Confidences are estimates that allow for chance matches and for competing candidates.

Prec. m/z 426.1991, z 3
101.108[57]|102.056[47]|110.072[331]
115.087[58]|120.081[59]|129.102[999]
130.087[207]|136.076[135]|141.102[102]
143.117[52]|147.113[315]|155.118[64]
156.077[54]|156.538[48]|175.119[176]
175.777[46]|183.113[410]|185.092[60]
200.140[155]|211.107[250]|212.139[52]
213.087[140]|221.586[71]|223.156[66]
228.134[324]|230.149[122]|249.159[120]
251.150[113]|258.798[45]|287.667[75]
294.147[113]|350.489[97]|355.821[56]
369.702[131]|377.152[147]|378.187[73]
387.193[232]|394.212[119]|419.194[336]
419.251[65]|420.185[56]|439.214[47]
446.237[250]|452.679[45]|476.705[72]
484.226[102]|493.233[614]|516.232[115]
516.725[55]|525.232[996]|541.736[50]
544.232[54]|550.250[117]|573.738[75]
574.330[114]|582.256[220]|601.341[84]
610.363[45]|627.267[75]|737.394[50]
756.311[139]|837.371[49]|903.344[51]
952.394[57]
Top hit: INPDEREEM(ox)K (prob. 0.99)
Modified residues: oxidation on M9
Formula: C51H85N15O21S
Calculated mass: 1275.5765 Da
Mass error: -0.8 ppm
Intensity explained: 60%
Species: Homo sapiens
Residues whose order the peaks leave open: E5-E8
Assignments: 101.108 -> K immonium, 102.056 -> E immonium, 129.102 -> y(1)-H2O, 130.087 -> y(1)-NH3, 147.113 -> y(1), 200.140 -> a(2), 211.107 -> b(2)-NH3, 228.134 -> b(2), 230.149 -> y(2)-CH4SO, 294.147 -> y(2), 350.489 -> y(8)+++, 387.193 -> y(6)-CH4SO++, 419.194 -> y(6)++, 476.705 -> y(7)++, 493.233 -> y(8)-CH4SO++, 516.232 -> y(8)-H2O++, 516.725 -> y(8)-NH3++, 525.232 -> y(8)++, 544.232 -> internal EREE, 550.250 -> y(9)-CH4SO++, 573.738 -> y(9)-NH3++, 582.256 -> y(9)++, 756.311 -> internal PDEREE, 837.371 -> y(6), 952.394 -> y(7)

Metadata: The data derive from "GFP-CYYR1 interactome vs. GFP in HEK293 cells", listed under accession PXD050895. The sample under study is from Homo sapiens. Cleaved with trypsin. Fragmentation was carried out by HCD, with Q Exactive HF-X as the instrument.